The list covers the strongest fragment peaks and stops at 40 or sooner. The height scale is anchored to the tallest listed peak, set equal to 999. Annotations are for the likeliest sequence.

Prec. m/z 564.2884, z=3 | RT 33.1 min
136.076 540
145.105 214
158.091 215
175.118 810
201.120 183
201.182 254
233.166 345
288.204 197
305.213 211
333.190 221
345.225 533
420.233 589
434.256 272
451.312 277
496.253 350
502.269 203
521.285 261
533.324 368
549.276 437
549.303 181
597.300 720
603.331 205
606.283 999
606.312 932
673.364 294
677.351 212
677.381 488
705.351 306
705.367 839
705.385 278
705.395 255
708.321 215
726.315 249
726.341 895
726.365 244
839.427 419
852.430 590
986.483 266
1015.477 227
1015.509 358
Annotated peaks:
- 136.076: Y immonium
- 158.091: y1-NH3
- 175.118: y1
- 305.213: cleaved tag
- 333.190: y3
- 434.256: b1
- 496.253: y4
- 521.285: a2
- 549.276: b2
- 597.300: y5
- 606.312: b3
- 677.381: a4
- 705.367: b4
- 708.321: y6-H2O
- 726.341: y6
- 839.427: y7
- 852.430: b5
- 986.483: y8
Candidate sequences: {"[iTRAQ8plex]-EDGVFLETYSAR": 0.99}
PTMs: an iTRAQ 8-plex tag on the N-terminus
Precursor mass error: -4.9 ppm
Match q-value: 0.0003
Organism: Felis catus
Precursor neutral mass: 1689.843 Da
Stretches of unproven order: S10-A11

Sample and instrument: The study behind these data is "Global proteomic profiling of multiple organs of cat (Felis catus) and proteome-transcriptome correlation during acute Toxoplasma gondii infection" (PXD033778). In terms of species, the sample is from Felis catus. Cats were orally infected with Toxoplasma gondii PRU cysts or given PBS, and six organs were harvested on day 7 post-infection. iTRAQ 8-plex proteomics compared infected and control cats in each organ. Sample conditions: time: 7 days post-infection. For digestion, trypsin was used. The instrument used was TripleTOF 5600.